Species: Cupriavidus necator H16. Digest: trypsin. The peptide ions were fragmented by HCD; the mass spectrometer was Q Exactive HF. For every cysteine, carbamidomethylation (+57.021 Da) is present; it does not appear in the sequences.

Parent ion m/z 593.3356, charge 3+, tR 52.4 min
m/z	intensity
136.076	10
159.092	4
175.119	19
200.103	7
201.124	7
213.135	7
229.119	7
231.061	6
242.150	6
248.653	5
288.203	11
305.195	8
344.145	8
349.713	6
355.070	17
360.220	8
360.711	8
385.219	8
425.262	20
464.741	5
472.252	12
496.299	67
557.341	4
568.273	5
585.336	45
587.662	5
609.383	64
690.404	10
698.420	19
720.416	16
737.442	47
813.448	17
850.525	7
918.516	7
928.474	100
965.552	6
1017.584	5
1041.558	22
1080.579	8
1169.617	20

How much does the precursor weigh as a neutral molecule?
1776.985 Da; that is (m/z − 1.00728) times 3.

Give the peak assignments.
175.119 (y(1)), 201.124 (int(SL)), 213.135 (y(3)^2), 229.119 (int(LD)), 231.061 (int(DD)), 242.150 (int(LQ)), 248.653 (y(4)^2), 288.203 (y(2)), 305.195 (y(5)^2), 344.145 (int(LDD)), 349.713 (b(6)^2), 360.711 (y(6)-NH3^2), 385.219 (b(3)), 425.262 (y(3)), 464.741 (b(8)^2), 472.252 (b(4)), 496.299 (y(4)), 557.341 (a(5)), 585.336 (b(5)), 587.662 (prec-NH3^3), 609.383 (y(5)), 698.420 (b(6)), 720.416 (y(6)-NH3), 737.442 (y(6)), 813.448 (b(7)), 850.525 (y(7)), 928.474 (b(8)), 965.552 (y(8)), 1041.558 (b(9)), 1080.579 (y(9)), 1169.617 (b(10))

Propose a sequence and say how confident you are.
- RLDSLLDDLQIAHLR (0.99)

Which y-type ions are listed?
y1, y2, y3, y4, y5, y6, y7, y8 and y9.

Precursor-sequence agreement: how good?
The calculated m/z equals 593.3355; accordingly, the error equals +0.2 ppm.

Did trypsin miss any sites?
1 (after R1).